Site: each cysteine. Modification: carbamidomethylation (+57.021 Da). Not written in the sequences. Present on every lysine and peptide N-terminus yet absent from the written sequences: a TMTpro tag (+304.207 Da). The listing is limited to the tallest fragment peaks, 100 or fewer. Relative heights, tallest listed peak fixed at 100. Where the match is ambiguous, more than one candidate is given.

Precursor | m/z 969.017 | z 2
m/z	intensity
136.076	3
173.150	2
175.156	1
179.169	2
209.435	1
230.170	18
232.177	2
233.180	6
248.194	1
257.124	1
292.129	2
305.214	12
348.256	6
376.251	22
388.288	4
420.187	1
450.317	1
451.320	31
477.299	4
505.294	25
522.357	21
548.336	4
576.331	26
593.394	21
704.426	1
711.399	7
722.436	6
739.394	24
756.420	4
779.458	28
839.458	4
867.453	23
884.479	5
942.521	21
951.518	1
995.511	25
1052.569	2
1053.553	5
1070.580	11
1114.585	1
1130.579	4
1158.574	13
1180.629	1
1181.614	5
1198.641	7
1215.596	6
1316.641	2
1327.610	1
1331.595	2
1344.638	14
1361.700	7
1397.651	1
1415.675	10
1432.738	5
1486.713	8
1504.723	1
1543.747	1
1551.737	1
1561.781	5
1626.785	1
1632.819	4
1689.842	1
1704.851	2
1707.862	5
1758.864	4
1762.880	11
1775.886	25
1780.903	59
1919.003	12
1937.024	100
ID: AEAYQQYGEAAK 0.99
Mods: only the fixed ones
Formula: C74[13C]14H135N17[15N]4O27
Theoretical neutral mass: 1936.0187 Da
Explained intensity: 75%
Bond coverage: 11 of 11
Species: Python bivittatus
Marked peaks: [(136.076, "immonium Y"), (257.124, "QQ internal"), (292.129, "YQ internal"), (305.214, "cleaved tag"), (348.256, "a1"), (376.251, "b1"), (420.187, "YQQ internal"), (451.320, "y1"), (477.299, "a2"), (505.294, "b2"), (522.357, "y2"), (548.336, "a3"), (576.331, "b3"), (593.394, "y3"), (704.426, "y4-H2O"), (711.399, "a4"), (722.436, "y4"), (739.394, "b4"), (779.458, "y5"), (839.458, "a5"), (867.453, "b5"), (942.521, "y6"), (995.511, "b6"), (1052.569, "y7-H2O"), (1053.553, "y7-NH3"), (1070.580, "y7"), (1130.579, "a7"), (1158.574, "b7"), (1180.629, "y8-H2O"), (1181.614, "y8-NH3"), (1198.641, "y8"), (1215.596, "b8"), (1316.641, "a9"), (1327.610, "b9-NH3"), (1344.638, "b9"), (1361.700, "y9"), (1415.675, "b10"), (1432.738, "y10"), (1486.713, "b11"), (1561.781, "y11"), (1937.024, "precursor")]

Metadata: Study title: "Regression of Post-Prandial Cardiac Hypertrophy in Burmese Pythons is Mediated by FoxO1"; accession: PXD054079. Source organism: Python bivittatus. Digestion: trypsin. Note that the instrument was Q Exactive HF-X. Fragment m/z values are singly charged equivalents where a charge could be assigned, and as recorded otherwise.